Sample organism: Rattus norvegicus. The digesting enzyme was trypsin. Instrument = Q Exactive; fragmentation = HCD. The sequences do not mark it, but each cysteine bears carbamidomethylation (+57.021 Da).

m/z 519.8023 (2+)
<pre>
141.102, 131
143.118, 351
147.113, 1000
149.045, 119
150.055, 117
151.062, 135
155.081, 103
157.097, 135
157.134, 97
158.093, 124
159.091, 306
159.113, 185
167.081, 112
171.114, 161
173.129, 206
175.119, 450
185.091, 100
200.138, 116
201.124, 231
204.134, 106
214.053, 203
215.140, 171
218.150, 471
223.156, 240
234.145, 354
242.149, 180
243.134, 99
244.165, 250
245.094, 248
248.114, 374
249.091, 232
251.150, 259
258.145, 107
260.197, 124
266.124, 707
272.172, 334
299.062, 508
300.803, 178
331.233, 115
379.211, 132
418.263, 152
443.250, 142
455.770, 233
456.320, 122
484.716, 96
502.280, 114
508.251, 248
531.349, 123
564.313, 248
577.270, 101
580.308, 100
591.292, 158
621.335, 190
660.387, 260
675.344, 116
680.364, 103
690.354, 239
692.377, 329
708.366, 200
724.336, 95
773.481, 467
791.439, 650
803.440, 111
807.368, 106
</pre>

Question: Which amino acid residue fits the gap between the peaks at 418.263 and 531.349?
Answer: The residue matching the gap of 113.086 is leucine or isoleucine (L/I), residue mass 113.084.

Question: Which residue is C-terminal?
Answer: Lysine [K].

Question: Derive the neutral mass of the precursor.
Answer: 1037.590 Da, where the mass equals 2 times (m/z − 1.00728).

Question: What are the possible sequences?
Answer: GAHLELSLAK
Chance of being right: 99%

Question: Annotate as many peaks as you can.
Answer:
y1 147.113
b3 266.124
y2 218.150
y7 773.481
b3-H2O 248.114
y6 660.387
b5 508.251
b7-H2O 690.354
y8(2+) 455.770
y2-NH3 201.124
b7 708.366
b6 621.335
y4 418.263
internal LELS 443.250
b4 379.211
y5 531.349
y2-H2O 200.138
y3 331.233
b8-H2O 803.440